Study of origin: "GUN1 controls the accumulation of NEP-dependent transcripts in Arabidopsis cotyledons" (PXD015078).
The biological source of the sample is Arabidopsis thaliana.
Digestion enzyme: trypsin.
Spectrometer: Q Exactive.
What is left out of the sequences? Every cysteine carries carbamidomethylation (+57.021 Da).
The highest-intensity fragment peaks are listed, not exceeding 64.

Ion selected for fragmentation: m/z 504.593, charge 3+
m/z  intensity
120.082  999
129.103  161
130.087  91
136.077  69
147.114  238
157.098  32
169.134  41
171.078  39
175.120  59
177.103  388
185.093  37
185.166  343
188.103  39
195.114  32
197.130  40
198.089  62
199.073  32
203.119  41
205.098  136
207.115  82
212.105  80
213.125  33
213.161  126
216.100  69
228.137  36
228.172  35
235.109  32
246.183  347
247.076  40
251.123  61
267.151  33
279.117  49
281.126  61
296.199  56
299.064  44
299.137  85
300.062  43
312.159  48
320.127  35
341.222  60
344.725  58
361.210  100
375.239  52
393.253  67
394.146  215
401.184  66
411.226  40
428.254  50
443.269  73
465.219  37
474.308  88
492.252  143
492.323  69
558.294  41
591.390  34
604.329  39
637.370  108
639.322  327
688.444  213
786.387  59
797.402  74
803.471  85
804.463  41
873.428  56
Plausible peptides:
#1 LVQSPNSFFMDVK	99%
Formula: C69H106N16O20S; Calculated monoisotopic mass: 1510.7490 Da; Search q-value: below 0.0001; Neutral mass: 1510.757 Da
Fragment annotation: 120.08 imm(F), 129.10 y1-H2O, 130.09 y1-NH3, 147.11 y1, 157.10 int SP-CO, 185.09 int SP, 185.17 a2, 188.10 int QS-CO, 198.09 int QS-H2O, 207.12 int SF-CO, 212.11 int PN, 213.16 b2, 216.10 int QS, 228.14 int VQ, 228.17 y2-H2O, 235.11 int SF, 246.18 y2, 247.08 int MD, 251.12 int FM-CO, 279.12 int FM, 281.13 int SPN-H2O, 299.14 int SPN, 341.22 b3, 361.21 y3, 394.15 int FMD, 411.23 b4-NH3, 428.25 b4, 492.25 y4, 639.32 y5, 786.39 y6, 873.43 y7